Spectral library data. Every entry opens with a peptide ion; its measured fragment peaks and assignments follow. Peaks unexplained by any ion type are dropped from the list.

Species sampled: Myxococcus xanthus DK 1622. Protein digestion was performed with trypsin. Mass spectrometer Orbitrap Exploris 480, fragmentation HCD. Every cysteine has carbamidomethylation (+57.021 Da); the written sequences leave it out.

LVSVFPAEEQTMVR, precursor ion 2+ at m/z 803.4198
268.166	5	internal VSV-H2O
282.181	16	b3-H2O
286.178	2	internal VSV
300.193	12	b3
316.168	3	internal FPA
334.176	6	internal SVF
371.268	3	a4
381.251	14	b4-H2O
399.259	5	b4
415.238	1	internal VFPA
433.247	1	internal VSVF
528.322	3	b5-H2O
530.759	19	y9²⁺
546.330	2	b5
604.292	18	y10²⁺
794.416	2	prec-H2O²⁺
892.419	5	y7
963.456	7	y8
1060.511	100	y9
1207.578	34	y10
1306.644	5	y11
1393.682	17	y12
Confidence in the match: firm

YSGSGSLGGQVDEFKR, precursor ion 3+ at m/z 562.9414
251.103	42	b2
258.146	3	internal GSL
289.117	9	internal SGSG
290.115	14	b3-H2O
303.214	10	y2
347.684	4	y5²⁺
356.194	6	internal LGGQ
450.283	11	y3
452.243	3	y7-H2O²⁺
489.756	9	y8²⁺
518.265	40	y9²⁺
574.808	26	y10²⁺
579.326	24	y4
618.324	22	y11²⁺
646.835	36	y12²⁺
690.351	25	y13²⁺
694.353	46	y5
709.854	13	y14-H2O²⁺
710.353	15	y14-NH3²⁺
718.861	96	y14²⁺
753.378	14	y15-H2O²⁺
762.378	90	y15²⁺
793.420	36	y6
921.474	13	y7
978.504	29	y8
1018.503	6	y9-NH3
1035.524	100	y9
1148.613	17	y10
1235.651	4	y11
Confidence in the match: firm